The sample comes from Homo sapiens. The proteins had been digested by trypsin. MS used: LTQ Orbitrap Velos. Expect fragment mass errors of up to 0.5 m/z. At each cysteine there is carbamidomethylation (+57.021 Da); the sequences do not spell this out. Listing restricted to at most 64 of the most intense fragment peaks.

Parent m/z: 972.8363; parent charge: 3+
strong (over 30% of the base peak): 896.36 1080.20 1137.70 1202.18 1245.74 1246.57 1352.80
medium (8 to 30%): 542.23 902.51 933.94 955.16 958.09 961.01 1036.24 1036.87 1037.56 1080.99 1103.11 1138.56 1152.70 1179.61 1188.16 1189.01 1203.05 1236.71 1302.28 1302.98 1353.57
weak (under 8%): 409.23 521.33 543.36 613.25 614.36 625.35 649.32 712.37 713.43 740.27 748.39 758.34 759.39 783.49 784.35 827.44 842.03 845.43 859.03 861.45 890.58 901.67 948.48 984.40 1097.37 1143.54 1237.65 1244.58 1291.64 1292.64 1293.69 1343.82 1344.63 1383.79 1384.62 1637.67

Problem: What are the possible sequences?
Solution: VLTLSEDSPYETLHSFISNAVAPFFK[+4.0251] (confidence 0.99)

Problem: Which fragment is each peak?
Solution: b4-18 409.23, y4 542.23, y4 iso1 543.36, y5 613.25, b6-18 625.35, y6 712.37, b7 758.34, b7 iso1 759.39, y7 783.49, b8-18 827.44, y15(2+) 842.03, b8 845.43, y24-18(3+) 896.36, y24(3+) 902.51, y25-18(3+) 933.94, b17-18(2+) 958.09, y9 984.40, y18(2+) 1036.87, y19(2+) 1080.20, b20(2+) 1103.11, y20(2+) 1137.70, b21-18(2+) 1143.54, b21(2+) 1152.70, b22(2+) 1188.16, y21(2+) 1202.18, b23(2+) or y22-18(2+) 1236.71, y11 1244.58, y22(2+) 1245.74, y23(2+) 1302.28, y24-18(2+) 1343.82, y24(2+) 1352.80, b25(2+) 1383.79

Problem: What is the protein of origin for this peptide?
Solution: Cytoplasmic dynein 1 heavy chain 1 (DYNC1H1, Q14204), residues 137 to 162.

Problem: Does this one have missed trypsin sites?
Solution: The peptide contains none.

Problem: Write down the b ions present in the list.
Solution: b7, b8, b20, b21, b22 and b25.

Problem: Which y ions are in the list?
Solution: y4, y5, y6, y7, y9, y11, y15, y18, y19, y20, y21, y22, y23 and y24.